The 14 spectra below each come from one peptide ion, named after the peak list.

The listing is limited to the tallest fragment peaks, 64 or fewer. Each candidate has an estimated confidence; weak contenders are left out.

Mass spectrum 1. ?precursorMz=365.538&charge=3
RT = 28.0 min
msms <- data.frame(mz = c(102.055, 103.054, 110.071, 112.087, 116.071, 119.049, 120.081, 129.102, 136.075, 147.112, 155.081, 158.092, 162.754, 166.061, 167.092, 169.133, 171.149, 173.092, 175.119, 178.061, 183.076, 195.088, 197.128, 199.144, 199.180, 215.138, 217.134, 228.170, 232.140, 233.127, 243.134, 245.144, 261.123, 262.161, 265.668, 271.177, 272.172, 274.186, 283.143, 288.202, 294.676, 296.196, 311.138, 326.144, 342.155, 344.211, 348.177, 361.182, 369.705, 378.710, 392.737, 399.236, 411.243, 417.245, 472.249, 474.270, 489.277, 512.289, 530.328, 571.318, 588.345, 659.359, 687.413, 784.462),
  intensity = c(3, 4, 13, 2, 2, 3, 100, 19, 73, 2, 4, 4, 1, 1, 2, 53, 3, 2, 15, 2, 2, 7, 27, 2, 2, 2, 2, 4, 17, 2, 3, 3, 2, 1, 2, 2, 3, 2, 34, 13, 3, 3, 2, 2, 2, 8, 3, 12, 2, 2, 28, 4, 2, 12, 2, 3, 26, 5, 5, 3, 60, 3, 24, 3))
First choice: FYPVVKEGR (confidence 99%)
Ions assigned: E immonium (102.055); R-17 immonium (112.087); F immonium (120.081); Y immonium (136.075); y1-17 (158.092); int. PV-28 (169.133); int. VV-28 (171.149); y1 (175.119); int. PV (197.128); int. VV (199.144); int. VK (228.170); y2 (232.140); int. YP-28 (233.127); y4^2 (245.144); int. YP (261.123); y7^3 (262.161); a2 (283.143); y5^2 (294.676); int. PVV (296.196); b2 (311.138); y6^2 (344.211); y3 (361.182); y7^2 (392.737); y4-17 (472.249); y8^2 (474.270); y4 (489.277); y5-17 (571.318); y5 (588.345); y6 (687.413); y7 (784.462)

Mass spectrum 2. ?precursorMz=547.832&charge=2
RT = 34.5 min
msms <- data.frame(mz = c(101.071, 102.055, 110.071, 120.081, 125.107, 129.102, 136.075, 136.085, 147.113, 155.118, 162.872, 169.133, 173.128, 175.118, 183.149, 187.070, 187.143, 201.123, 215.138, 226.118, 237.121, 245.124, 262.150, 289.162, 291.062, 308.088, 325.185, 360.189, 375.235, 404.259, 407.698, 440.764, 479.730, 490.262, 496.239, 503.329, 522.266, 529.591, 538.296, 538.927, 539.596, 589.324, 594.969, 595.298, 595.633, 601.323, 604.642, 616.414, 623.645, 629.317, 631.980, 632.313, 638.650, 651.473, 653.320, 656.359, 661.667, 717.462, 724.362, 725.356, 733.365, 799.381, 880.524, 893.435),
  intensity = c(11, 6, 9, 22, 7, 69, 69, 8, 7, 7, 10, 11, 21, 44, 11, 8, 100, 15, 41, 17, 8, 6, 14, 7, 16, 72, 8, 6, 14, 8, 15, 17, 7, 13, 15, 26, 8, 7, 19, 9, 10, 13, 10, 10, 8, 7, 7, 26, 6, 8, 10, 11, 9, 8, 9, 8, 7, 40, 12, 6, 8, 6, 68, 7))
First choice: TLYTLVTKR (confidence 99%)
Ions assigned: Y immonium (136.075); int. VT-28 (173.128); y1 (175.118); a2 (187.143); int. VT (201.123); b2 (215.138); b3-18 (360.189); y3 (404.259); y7^2 (440.764); y4 (503.329); y5 (616.414); y6 (717.462); y7 (880.524)

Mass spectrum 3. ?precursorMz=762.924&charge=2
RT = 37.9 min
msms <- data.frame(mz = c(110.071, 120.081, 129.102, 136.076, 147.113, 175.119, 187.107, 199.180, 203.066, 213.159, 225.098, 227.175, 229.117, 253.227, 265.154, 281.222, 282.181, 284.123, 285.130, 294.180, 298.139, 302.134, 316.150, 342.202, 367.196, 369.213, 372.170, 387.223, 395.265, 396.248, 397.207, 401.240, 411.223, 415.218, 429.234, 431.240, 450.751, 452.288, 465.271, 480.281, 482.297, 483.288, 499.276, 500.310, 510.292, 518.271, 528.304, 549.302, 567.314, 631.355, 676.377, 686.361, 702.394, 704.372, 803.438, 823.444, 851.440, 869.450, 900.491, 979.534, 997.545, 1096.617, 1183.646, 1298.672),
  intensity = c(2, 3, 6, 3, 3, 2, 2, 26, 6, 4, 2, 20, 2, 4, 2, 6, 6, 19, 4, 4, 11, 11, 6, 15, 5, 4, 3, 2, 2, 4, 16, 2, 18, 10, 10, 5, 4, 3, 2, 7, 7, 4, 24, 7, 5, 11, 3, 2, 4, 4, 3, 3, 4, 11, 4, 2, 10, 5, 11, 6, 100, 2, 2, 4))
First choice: LLDSVPPTAISHFK (confidence 99%)
Ions assigned: H immonium (110.071); F immonium (120.081); y1-18 (129.102); y1 (147.113); int. SV (187.107); a2 (199.180); int. DS (203.066); int. SH (225.098); b2 (227.175); int. LD (229.117); int. DSV-18 (284.123); y2 (294.180); int. LDS-18 (298.139); int. DSV (302.134); int. LDS (316.150); b3 (342.202); int. PPTA (367.196); a4 (401.240); b4-18 (411.223); int. LDSV (415.218); b4 (429.234); y3 (431.240); y8^2 (450.751); int. PPTAI (480.281); y9^2 (499.276); a5 (500.310); b5-18 (510.292); y4 (518.271); b5 (528.304); int. PPTAIS (567.314); y5 (631.355); y6 (702.394); y7 (803.438); y8 (900.491); y9-18 (979.534); y9 (997.545); y10 (1096.617); y11 (1183.646); y12 (1298.672)

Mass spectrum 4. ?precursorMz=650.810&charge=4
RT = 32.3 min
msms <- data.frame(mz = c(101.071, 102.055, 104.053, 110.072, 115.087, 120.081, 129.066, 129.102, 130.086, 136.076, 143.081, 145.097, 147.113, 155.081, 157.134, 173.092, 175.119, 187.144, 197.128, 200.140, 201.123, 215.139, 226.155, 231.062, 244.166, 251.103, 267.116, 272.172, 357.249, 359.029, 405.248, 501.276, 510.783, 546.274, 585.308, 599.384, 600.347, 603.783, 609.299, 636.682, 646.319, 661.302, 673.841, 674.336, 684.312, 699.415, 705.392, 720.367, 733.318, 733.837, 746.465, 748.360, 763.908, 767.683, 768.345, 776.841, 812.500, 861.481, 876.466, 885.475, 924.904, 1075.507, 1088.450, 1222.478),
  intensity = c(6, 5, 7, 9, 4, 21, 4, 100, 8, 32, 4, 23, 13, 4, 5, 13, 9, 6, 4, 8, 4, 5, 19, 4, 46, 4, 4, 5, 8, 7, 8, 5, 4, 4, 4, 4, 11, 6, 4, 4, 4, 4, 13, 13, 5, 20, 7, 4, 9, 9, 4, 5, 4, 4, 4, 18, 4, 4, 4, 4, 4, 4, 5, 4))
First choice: TAKPKVEMYSGSDDDDDFNKLPK (confidence 99%)
Ions assigned: E immonium (102.055); M immonium (104.053); F immonium (120.081); y1-18 (129.102); y1-17 (130.086); Y immonium (136.076); a2 (145.097); y1 (147.113); b2-18 (155.081); b2 (173.092); y2-18 (226.155); y2 (244.166); y3 (357.249); y9^2 (546.274); int. PKVEM (585.308); y5 (599.384); y10^2 (603.783); p-18^4 (646.319); y11^2 (661.302); y13^2 (733.318); y6 (746.465); y14^2 (776.841); y7 (861.481); b8 (885.475)

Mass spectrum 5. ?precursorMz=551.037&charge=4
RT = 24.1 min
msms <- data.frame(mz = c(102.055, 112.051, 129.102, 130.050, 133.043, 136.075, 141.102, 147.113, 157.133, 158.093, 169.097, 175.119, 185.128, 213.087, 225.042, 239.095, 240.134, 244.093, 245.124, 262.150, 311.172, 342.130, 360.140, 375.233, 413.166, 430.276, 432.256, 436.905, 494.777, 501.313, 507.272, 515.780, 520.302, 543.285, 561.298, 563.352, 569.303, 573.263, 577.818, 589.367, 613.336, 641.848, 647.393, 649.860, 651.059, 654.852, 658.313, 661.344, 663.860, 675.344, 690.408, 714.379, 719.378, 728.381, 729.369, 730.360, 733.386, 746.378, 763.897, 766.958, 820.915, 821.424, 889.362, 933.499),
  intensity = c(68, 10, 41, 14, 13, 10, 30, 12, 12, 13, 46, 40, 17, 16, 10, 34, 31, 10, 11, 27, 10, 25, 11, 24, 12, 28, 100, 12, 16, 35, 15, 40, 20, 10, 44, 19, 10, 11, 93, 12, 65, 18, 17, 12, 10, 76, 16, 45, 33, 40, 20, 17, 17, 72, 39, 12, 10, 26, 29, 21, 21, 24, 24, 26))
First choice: RKLQRELDDATEANEGLSR (confidence 99%)
Ions assigned: E immonium (102.055); y1-17 (158.093); y1 (175.119); int. NE (244.093); y2-17 (245.124); y2 (262.150); y3 (375.233); y4 (432.256); b8^2 (520.302); y5-18 (543.285); y5 (561.298); b9-17^2 (569.303); b9^2 (577.818); b10^2 (613.336); b11-18^2 (654.852); y6-17 (658.313); b11^2 (663.860); y6 (675.344); b12-18^2 (719.378); b12^2 (728.381); y7 (746.378); b13^2 (763.897); b14^2 (820.915); b14^2 13C (821.424)

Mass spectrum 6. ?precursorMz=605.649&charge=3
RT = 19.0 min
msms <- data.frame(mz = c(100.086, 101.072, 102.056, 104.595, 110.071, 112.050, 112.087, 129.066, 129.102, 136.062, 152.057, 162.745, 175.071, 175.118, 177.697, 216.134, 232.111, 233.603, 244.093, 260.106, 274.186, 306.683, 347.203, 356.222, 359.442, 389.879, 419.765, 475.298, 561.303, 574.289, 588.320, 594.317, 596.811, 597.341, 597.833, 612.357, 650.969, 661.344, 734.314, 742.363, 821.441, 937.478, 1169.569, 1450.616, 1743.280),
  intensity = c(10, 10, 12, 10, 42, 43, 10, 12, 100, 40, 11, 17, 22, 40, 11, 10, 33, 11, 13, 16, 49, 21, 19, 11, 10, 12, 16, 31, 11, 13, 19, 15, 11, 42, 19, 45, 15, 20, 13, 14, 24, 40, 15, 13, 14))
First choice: SSSSKQEQDLLHKTAR (confidence 90%)
Ions assigned: Q immonium (101.072); E immonium (102.056); H immonium (110.071); R-17 immonium (112.087); b2 (175.071); y1 (175.118); b3-18 (244.093); y5^2 (306.683); y3 (347.203); y7^2 (419.765); y4 (475.298); y5 (612.357); y11-17^2 (661.344)

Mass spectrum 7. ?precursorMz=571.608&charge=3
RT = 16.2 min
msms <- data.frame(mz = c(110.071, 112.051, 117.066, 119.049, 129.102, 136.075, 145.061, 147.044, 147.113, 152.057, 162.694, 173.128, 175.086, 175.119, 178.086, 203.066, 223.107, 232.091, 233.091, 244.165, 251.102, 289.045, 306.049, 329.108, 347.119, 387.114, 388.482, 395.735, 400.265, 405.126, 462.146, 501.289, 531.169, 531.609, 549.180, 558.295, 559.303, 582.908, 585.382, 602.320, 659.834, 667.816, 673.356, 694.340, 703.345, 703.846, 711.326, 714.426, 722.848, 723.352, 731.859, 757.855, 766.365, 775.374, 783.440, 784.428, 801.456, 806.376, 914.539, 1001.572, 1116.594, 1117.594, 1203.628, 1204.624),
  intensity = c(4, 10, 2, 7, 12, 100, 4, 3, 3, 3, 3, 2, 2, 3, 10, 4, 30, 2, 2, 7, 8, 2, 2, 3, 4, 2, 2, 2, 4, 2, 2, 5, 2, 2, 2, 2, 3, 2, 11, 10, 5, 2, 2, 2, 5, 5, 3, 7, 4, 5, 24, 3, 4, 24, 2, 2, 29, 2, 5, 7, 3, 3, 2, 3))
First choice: YSGSDSDSISEGKRPK (confidence 99%)
Ions assigned: int. SG-28 (117.066); y1-18 (129.102); Y immonium (136.075); int. SG (145.061); y1 (147.113); int. SD (203.066); a2 (223.107); int. SGS (232.091); b2-18 (233.091); y2 (244.165); b2 (251.102); int. SGSD (347.119); y3 (400.265); int. SDSD (405.126); y9^2 (501.289); y5 (585.382); y11^2 (602.320); y12^2 (659.834); y13-18^2 (694.340); y13^2 (703.345); y13^2 13C (703.846); y6 (714.426); y14-18^2 (722.848); y14-17^2 (723.352); y14^2 (731.859); y15-18^2 (766.365); y15^2 (775.374); y7-18 (783.440); y7-17 (784.428); y7 (801.456); y8 (914.539); y9 (1001.572); y10 (1116.594); y10 13C (1117.594); y11 (1203.628); y11 13C (1204.624)

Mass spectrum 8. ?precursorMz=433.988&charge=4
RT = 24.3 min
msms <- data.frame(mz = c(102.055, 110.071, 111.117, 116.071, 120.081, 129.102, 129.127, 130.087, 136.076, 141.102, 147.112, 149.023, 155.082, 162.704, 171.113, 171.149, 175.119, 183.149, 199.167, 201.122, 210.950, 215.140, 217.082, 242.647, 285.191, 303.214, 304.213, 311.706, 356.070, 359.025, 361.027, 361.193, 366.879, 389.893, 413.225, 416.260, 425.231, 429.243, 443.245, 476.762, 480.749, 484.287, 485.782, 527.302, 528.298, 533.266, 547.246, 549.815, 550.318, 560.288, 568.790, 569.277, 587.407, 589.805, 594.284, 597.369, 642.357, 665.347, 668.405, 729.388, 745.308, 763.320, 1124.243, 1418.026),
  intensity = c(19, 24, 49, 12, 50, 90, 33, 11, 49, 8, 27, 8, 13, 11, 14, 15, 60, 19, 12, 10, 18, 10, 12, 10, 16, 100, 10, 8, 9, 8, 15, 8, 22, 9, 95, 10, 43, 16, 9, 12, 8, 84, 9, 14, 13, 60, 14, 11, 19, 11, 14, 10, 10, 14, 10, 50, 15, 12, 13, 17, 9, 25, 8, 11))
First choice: IRVDLASETSSRDKR (confidence 90%)
Ions assigned: E immonium (102.055); y1 (175.119); b4^2 (242.647); y2 (303.214); y7^2 (425.231); y8-18^2 (480.749); b4 (484.287); y9^2 (533.266); y10^2 (568.790); b5 (597.369); b6 (668.405)

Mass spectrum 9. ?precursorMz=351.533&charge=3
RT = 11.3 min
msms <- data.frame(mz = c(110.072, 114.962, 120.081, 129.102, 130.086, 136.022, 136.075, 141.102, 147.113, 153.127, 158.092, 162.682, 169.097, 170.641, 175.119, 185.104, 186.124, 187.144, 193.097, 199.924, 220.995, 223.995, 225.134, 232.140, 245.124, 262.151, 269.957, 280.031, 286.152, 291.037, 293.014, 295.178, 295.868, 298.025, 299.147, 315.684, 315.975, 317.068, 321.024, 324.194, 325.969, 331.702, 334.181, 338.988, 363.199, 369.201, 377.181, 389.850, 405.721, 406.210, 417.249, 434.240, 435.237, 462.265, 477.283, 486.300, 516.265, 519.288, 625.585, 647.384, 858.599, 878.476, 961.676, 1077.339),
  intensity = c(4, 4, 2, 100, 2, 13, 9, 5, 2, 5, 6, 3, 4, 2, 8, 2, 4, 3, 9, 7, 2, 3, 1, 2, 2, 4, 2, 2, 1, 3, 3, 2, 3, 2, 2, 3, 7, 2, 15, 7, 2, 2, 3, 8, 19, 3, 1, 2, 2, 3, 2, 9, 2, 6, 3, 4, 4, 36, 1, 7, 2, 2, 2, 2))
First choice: GKGYKGVTSR (confidence 99%)
Ions assigned: Y immonium (136.075); y1-17 (158.092); b2-17 (169.097); y1 (175.119); b2 (186.124); b3-18 (225.134); y2-17 (245.124); y2 (262.151); y6-17^2 (315.684); y6^2 (324.194); y3 (363.199); y7^2 (405.721); b4 (406.210); y8^2 (434.240); y4 (462.265); int. KGYK (477.283); y5 (519.288); y6 (647.384); b9 (878.476)

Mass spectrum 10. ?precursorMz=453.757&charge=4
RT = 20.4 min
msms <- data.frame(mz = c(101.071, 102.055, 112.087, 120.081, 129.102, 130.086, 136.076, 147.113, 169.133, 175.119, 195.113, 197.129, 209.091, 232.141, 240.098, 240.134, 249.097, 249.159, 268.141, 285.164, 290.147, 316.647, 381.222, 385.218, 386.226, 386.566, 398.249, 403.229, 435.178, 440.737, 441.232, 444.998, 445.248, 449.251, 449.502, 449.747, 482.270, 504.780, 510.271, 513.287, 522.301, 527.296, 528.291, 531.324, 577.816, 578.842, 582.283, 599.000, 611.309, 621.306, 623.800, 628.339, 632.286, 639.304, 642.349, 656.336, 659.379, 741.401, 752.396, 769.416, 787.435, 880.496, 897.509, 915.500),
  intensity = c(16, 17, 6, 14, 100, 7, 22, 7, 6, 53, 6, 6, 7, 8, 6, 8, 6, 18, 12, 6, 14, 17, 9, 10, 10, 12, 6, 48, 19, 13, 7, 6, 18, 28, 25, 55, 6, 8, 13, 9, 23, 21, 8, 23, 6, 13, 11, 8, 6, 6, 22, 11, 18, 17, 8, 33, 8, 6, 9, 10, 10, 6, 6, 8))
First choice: QRLEELKQQQKLDR (confidence 99%)
Ions assigned: a1 (101.071); E immonium (102.055); R-17 immonium (112.087); y1 (175.119); b2-17 (268.141); b2 (285.164); y2 (290.147); b3-17 (381.222); b6^2 (385.218); y9^3 (386.226); b3 (398.249); y3 (403.229); p-18^4 (449.251); p-17^4 (449.502); y7-17^2 (449.747); b8-17^2 (504.780); b4-17 (510.271); b8^2 (513.287); y8^2 (522.301); b4 (527.296); y4 (531.324); y9^2 (578.842); a5 (628.339); b5-17 (639.304); y5-17 (642.349); b5 (656.336); y5 (659.379); b6-17 (752.396); b6 (769.416); y6 (787.435); b7-17 (880.496); b7 (897.509); y7 (915.500)

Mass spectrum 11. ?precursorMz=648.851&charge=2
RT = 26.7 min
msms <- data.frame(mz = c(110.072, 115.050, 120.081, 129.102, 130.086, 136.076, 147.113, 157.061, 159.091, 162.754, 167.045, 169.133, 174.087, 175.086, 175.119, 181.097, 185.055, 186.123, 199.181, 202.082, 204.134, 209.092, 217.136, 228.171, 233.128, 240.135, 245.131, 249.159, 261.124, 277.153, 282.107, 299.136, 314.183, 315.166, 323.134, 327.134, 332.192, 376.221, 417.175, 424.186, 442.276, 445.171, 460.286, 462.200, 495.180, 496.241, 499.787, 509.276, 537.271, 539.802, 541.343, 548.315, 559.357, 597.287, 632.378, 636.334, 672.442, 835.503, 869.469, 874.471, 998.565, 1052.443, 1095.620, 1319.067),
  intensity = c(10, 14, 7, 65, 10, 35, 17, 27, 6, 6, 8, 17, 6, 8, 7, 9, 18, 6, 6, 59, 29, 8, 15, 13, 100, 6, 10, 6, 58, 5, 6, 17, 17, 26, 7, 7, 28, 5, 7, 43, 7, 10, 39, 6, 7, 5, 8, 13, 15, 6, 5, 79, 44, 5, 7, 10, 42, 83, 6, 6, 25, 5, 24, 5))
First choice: SNPYYIVKQGK (confidence 99%)
Ions assigned: y1-18 (129.102); y1-17 (130.086); Y immonium (136.076); y1 (147.113); a2 (174.087); b2-17 (185.055); y2-18 (186.123); b2 (202.082); y2 (204.134); int. VK (228.171); int. PY-28 (233.128); int. YI-28 (249.159); int. PY (261.124); int. YI (277.153); b3-17 (282.107); b3 (299.136); y3-18 (314.183); y3-17 (315.166); int. YY (327.134); y3 (332.192); int. YIV (376.221); int. PYY (424.186); y4-18 (442.276); b4-17 (445.171); y4 (460.286); b4 (462.200); y8^2 (499.787); int. PYYI (537.271); y9-17^2 (539.802); y9^2 (548.315); y5 (559.357); y6 (672.442); y7 (835.503); y8 (998.565); y9 (1095.620)

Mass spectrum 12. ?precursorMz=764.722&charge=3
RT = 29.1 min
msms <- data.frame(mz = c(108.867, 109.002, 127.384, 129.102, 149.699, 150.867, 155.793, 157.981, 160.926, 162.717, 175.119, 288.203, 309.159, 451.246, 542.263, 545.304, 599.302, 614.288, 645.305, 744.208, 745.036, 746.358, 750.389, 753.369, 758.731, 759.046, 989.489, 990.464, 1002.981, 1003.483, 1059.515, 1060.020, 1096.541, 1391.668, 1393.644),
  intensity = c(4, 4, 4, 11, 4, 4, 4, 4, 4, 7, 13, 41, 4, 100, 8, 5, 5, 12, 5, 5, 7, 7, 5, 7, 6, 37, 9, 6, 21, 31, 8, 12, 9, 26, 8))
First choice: RQQEGFKGTFPDAREQEIR (confidence 90%)
Ions assigned: y1 (175.119); y2 (288.203); y7^2 (451.246); b4 (542.263); y4 (545.304); b6 (746.358); p-17^3 (759.046); b17^2 (1002.981); b17^2 13C (1003.483); b18^2 (1059.515); y18-17^2 (1060.020); y9-17 (1096.541); b12 (1391.668)

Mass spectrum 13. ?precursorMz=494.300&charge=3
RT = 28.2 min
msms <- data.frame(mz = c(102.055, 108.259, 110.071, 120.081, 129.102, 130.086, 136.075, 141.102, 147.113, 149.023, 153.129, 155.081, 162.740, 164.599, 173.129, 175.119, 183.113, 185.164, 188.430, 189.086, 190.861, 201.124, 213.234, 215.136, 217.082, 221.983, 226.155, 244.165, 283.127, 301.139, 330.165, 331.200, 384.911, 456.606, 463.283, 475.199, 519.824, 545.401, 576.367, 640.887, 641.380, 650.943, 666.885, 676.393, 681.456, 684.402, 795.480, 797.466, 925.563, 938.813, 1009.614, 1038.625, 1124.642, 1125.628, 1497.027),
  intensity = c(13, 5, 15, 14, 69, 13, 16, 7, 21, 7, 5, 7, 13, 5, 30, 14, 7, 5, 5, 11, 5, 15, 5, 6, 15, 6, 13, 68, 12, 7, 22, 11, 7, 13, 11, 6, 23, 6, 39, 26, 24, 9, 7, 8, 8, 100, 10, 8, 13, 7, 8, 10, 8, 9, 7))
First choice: ISELIKRPNVSPK (confidence 99%)
Ions assigned: E immonium (102.055); y1-18 (129.102); y1-17 (130.086); y1 (147.113); a2 (173.129); b2-18 (183.113); int. SE-28 (189.086); b2 (201.124); int. SE (217.082); y2-18 (226.155); y2 (244.165); b3 (330.165); y3 (331.200); y12^3 (456.606); y8^2 (463.283); y9^2 (519.824); y10^2 (576.367); y11^2 (640.887); y12^2 (684.402); y7 (797.466); y8 (925.563)

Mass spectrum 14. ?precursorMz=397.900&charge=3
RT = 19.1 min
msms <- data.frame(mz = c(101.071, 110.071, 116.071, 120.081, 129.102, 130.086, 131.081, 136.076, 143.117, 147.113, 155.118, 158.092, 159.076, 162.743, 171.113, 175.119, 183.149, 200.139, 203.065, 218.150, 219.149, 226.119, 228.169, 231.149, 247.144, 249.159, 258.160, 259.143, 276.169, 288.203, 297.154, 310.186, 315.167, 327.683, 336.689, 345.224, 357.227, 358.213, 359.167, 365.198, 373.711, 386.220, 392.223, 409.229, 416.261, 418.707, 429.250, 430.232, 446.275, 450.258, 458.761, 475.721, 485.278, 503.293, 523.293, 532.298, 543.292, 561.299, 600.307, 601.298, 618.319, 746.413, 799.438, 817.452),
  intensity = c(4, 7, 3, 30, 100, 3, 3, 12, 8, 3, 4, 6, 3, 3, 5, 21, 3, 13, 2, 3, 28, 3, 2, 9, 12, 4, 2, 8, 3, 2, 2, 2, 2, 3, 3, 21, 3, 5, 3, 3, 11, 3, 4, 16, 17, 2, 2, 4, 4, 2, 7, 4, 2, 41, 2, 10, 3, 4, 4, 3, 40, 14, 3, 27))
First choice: KFVAKDSAGLR (confidence 99%)
Ions assigned: F immonium (120.081); int. SA-28 (131.081); int. VA-28 (143.117); y1-17 (158.092); int. SA (159.076); int. VA (171.113); y1 (175.119); int. AK (200.139); int. DS (203.065); int. FV-28 (219.149); int. FV (247.144); b2-18 (258.160); b2-17 (259.143); b2 (276.169); y2 (288.203); int. AKD (315.167); b6-17^2 (336.689); y3 (345.224); b3-18 (357.227); b3-17 (358.213); y7-17^2 (365.198); y7^2 (373.711); p-17^3 (392.223); y8^2 (409.229); y4 (416.261); b4-17 (429.250); b4 (446.275); y9^2 (458.761); y5-18 (485.278); y5 (503.293); y10-18^2 (523.293); y10^2 (532.298); y6-18 (600.307); y6-17 (601.298); y6 (618.319); y7 (746.413); y8-18 (799.438); y8 (817.452)

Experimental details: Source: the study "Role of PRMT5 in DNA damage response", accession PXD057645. The sample is from Homo sapiens. Conditions of this sample: treatment: untreated. Enzyme: trypsin. MS/MS on Orbitrap Exploris 240, fragmentation by HCD.